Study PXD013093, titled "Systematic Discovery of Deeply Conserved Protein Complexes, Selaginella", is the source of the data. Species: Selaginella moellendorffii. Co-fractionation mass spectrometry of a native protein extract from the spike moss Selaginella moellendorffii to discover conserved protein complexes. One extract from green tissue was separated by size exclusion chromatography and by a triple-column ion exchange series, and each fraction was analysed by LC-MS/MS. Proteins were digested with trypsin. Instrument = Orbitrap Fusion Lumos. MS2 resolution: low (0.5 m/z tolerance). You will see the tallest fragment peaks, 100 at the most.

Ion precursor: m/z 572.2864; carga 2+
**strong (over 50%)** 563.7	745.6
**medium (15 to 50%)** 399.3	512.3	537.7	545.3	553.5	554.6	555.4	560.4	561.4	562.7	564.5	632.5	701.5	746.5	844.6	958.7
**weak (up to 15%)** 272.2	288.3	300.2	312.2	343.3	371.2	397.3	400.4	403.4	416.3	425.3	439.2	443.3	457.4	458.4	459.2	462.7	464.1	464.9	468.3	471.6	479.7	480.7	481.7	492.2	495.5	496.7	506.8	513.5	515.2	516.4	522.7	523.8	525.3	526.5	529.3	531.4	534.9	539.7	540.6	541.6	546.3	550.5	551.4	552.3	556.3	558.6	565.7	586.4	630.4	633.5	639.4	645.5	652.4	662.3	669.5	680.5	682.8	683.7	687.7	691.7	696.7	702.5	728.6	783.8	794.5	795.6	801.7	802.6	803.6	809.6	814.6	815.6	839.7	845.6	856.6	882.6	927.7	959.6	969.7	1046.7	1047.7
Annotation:
343.3	y3
457.4	y4
586.4	y5
701.5	y6
814.6	y7
927.7	y8
443.3	b4
312.2	b3-H2O
425.3	b4-H2O
669.5	b6-H2O
563.7	prec-H2O++
458.4	y4 M+1
702.5	y6 M+1
815.6	y7 M+1
Match: ESLIDENPAR - firm, 99%
Chemical formula: C47H78N14O19; Theoretical neutral mass: 1142.5568 Da; Precursor mass error: +1.3 ppm; Matched intensity: 20%; Cleavages seen: 6 of 9; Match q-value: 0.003; Residues whose order the peaks leave open: E1-S2, P8-R10